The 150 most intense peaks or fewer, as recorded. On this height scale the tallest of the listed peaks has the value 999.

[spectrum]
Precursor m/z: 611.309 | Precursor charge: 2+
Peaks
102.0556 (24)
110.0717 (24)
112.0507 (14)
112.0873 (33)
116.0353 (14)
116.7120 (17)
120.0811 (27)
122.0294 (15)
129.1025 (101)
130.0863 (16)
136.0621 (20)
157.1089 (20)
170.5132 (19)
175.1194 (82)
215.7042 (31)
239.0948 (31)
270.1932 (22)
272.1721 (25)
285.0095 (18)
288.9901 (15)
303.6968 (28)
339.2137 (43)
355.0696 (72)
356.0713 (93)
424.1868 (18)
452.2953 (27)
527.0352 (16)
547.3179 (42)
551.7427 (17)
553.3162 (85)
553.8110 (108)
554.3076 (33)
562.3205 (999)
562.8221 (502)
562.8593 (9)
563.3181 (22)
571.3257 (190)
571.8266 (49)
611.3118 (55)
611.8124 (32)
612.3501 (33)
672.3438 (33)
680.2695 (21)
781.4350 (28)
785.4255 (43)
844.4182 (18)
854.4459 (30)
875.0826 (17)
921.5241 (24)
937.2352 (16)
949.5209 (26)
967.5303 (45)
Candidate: RIS(+79.97)PRDELR (99%)
Chemical formula: C47H85N18O18P; Calculated mass: 1220.6027 Da; Intensity explained: 60%; Cleavages seen: 3 of 8; Observed mass: 1220.603 Da; Order taken from the database: R1-I2, P4-L8
Identified fragments: 102.0556 imm. E; 112.0873 imm. R-NH3; 157.1089 y1-H2O; 175.1194 y1; 270.1932 b2; 339.2137 b3-H3PO4; 562.3205 prec-H3PO4++; 562.8221 prec-H3PO4++ M+1; 563.3181 prec-H3PO4++ M+2; 611.3118 prec++; 611.8124 prec++ M+1; 672.3438 b5-H2O; 785.4255 y6; 854.4459 y7-H3PO4; 949.5209 b8-H3PO4; 967.5303 y8-H3PO4

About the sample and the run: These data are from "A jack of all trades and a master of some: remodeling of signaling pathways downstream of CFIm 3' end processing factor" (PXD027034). The sample was sourced from Homo sapiens. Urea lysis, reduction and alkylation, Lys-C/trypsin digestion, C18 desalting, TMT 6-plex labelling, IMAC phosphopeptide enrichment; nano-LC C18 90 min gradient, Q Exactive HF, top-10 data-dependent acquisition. The instrument used was Q Exactive HF.